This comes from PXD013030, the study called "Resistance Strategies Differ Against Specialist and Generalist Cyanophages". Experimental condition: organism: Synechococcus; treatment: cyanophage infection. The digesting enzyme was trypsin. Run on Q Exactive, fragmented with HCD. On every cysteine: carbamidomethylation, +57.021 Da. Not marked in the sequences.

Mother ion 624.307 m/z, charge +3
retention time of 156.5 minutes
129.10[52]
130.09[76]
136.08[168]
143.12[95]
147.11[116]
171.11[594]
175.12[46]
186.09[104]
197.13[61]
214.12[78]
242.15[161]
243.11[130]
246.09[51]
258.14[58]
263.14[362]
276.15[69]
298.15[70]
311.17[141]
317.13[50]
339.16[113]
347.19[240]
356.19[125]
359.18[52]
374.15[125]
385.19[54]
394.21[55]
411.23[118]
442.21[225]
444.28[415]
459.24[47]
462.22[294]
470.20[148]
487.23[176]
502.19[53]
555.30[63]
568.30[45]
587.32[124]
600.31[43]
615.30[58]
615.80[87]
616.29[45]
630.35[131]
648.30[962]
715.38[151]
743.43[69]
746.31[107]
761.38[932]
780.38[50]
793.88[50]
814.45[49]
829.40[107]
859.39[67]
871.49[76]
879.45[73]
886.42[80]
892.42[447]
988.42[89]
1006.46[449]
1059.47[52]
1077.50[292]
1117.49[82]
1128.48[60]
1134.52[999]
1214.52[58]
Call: VNAEQVSSYGALADPSLK and a sodium ion in place of a proton (+21.982 Da), position not fixed by the fragments
Match confidence: 0.40
Fragment assignments:
  444.28 y4
  136.08 Imm-Y
  630.35 y6
  147.11 y1
  829.40 y16^2
  886.42 y17^2
  214.12 b2
  871.49 y9
  130.09 y1-NH3
  743.43 y7
  1128.48 b11
  129.10 y1-H2O
  793.88 y15^2
  814.45 y8